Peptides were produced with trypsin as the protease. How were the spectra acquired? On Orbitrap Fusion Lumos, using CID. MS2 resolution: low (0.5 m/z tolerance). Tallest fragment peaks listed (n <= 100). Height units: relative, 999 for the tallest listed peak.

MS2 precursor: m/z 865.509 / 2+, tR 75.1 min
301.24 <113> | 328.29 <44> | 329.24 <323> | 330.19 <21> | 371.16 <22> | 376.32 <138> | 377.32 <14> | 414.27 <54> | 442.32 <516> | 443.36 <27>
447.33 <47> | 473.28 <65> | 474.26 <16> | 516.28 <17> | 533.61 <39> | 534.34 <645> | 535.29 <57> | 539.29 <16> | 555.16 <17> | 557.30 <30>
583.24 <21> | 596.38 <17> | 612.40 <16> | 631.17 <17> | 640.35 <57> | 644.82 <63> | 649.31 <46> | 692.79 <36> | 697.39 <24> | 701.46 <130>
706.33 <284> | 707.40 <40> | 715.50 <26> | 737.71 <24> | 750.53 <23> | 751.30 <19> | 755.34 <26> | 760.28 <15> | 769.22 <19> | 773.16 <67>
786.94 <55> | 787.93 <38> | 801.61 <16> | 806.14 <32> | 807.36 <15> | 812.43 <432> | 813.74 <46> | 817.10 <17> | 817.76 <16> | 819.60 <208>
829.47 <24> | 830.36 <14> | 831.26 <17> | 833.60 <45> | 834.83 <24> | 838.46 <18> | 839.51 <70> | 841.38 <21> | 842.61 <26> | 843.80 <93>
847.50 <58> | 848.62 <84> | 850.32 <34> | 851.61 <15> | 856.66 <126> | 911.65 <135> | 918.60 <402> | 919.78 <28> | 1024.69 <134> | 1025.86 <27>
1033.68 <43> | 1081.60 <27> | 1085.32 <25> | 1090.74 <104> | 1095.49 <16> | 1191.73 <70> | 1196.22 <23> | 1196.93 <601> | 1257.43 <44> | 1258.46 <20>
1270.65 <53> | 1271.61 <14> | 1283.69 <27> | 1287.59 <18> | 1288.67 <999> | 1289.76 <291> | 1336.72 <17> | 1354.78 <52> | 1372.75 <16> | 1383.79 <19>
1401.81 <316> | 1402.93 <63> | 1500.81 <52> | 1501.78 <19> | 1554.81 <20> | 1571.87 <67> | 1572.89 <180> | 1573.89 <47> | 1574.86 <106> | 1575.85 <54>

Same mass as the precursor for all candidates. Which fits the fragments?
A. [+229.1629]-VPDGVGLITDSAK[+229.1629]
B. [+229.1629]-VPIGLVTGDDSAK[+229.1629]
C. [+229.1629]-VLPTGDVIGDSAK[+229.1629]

Candidate C. Matches among the b and y ions: 14 for A, 14 for B and 27 for C.

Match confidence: almost certain
Fragment ions:
376.32  y(1) +K[+229.1629]
447.33  y(2) +A
534.34  y(3) +S
649.31  y(4) +D
706.33  y(5) +G
819.60  y(6) +I
918.60  y(7) +V
1033.68  y(8) +D
1090.74  y(9) +G
1191.73  y(10) +T
1288.67  y(11) +P
1401.81  y(12) +L
701.46  y(12)++
329.24  b(1) +[+229.1629]-V
442.32  b(2) +L
640.35  b(4) +PT
697.39  b(5) +G
812.43  b(6) +D
911.65  b(7) +V
1024.69  b(8) +I
1081.60  b(9) +G
1283.69  b(11) +DS
1354.78  b(12) +A
1270.65  y(11)-H2O
301.24  a(1)
414.27  a(2)
856.66  prec-H2O++
377.32  y(1) M+1
443.36  b(2) M+1
535.29  y(3) M+1
707.40  y(5) M+1
919.78  y(7) M+1
1025.86  b(8) M+1
1289.76  y(11) M+1
1402.93  y(12) M+1